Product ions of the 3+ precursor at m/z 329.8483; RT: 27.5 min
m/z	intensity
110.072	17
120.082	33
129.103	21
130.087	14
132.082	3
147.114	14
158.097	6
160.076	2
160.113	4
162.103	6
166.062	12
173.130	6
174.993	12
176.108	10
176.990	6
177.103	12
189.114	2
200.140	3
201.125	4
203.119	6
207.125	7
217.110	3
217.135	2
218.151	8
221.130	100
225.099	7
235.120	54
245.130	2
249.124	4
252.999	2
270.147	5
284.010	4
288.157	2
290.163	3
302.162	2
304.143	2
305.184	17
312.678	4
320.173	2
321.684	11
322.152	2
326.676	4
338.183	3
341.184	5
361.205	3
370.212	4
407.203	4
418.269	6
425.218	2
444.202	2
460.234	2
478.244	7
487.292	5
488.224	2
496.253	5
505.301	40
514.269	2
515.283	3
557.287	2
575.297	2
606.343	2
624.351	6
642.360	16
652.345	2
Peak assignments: imm. H (110.07), imm. F (120.08), y1-H2O (129.10), y1-NH3 (130.09), y1 (147.11), y2-H2O (200.14), y2-NH3 (201.13), int. PH-CO (207.13), int. FP-CO (217.14), y2 (218.15), a2 (221.13), int. HS (225.10), int. PH (235.12), int. FP (245.13), b2 (249.12), y3-NH3 (288.16), int. PHS-H2O (304.14), y3 (305.18), y6-H2O(2+) (312.68), int. HSI-H2O (320.17), y6(2+) (321.68), int. PHS (322.15), int. HSI (338.18), y7-H2O(2+) (361.21), y7(2+) (370.21), y4 (418.27), int. HSIS (425.22), y5-H2O (487.29), y5 (505.30), y6-H2O (624.35), y6 (642.36)
Hits:
- TFPHSISAK 0.99
PTMs: none; Chemical formula: C45H70N12O13; Error: +4.6 ppm; Share of listed intensity explained: 73%; Bond coverage: 7 of 8; Source protein: Spindle assembly abnormal protein 6 homolog (SASS6, Q6UVJ0); Position in protein: 540-548; Observed mass: 986.523 Da; Residues whose order the peaks leave open: T1-F2

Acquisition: Material from Homo sapiens was analysed. Fragment ions were generated by HCD.